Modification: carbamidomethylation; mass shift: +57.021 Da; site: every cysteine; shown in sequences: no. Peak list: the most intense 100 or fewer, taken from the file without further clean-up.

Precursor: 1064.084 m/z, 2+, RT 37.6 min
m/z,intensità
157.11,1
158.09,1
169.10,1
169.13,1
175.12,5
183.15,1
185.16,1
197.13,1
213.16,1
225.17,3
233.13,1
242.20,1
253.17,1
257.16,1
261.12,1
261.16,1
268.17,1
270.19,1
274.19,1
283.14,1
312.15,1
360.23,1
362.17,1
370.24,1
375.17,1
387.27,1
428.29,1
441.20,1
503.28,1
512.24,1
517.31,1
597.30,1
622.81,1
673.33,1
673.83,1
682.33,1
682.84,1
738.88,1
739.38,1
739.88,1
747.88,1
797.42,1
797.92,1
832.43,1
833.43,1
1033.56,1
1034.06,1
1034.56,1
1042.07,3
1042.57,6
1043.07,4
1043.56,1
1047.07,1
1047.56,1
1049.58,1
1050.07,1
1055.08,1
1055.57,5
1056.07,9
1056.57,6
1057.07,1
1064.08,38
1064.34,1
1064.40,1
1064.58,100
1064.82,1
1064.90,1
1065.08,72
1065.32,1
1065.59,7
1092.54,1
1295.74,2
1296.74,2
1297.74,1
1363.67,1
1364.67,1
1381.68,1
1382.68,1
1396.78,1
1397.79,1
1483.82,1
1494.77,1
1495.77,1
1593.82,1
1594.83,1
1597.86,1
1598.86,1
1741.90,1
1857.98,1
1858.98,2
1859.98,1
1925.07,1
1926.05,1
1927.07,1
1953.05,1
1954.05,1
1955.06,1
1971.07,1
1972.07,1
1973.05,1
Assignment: RLPYNSTPYTSTIVFLVR (prob. 0.99)
Modifications: none; Elemental formula: C99H155N25O27; Explained intensity: 30%; Neutral mass: 2126.153 Da; Order not shown by the fragments: P3-Y4, P8-Y9, S11-T12
Fragment ions:
mz,ion
1064.08,precursor^2
1056.07,precursor-NH3^2 iso1
1056.57,precursor-NH3^2 iso2
1055.57,precursor-NH3^2
175.12,y1
1296.74,y11 iso1
1295.74,y11
832.43,b7
253.17,b2-NH3
1954.05,b17 iso1
270.19,b2
1057.07,precursor-NH3^2 iso3
257.16,y2-NH3
157.11,y1-H2O
1857.98,y16
1972.07,y17 iso1
682.84,b12-H2O^2 iso1
1955.06,b17 iso2
739.38,b13-H2O^2 iso1
797.92,b14^2 iso1
242.20,a2
738.88,b13-H2O^2
1297.74,y11 iso2
1594.83,b14 iso1
1055.08,precursor-H2O^2
682.33,b12-H2O^2
158.09,y1-NH3
597.30,b10^2
833.43,b7 iso1
1953.05,b17
370.24,y3-NH3
1092.54,b9
375.17,PYN internal
1382.68,b12 iso1
797.42,b14^2
1364.67,b12-H2O iso1
1593.82,b14
1363.67,b12-H2O
1381.68,b12
1396.78,y12
517.31,y4-NH3
274.19,y2
1483.82,y13
1597.86,y14
739.88,b13-H2O^2 iso2
362.17,TPY internal
360.23,IVF internal
1397.79,y12 iso1
387.27,y3
1971.07,y17
1598.86,y14 iso1
747.88,b13^2

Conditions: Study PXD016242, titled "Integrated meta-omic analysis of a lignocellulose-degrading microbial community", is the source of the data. The sample: organism: SEM1b microbial consortium (Ruminiclostridium thermocellum, Coprothermobacter proteolyticus, Methanothermobacter thermautotrophicus and others); material: cells from culture; medium: spruce cellulose medium; time: 13 h. enzyme=trypsin. MS instrument: Q Exactive | fragmentation: HCD.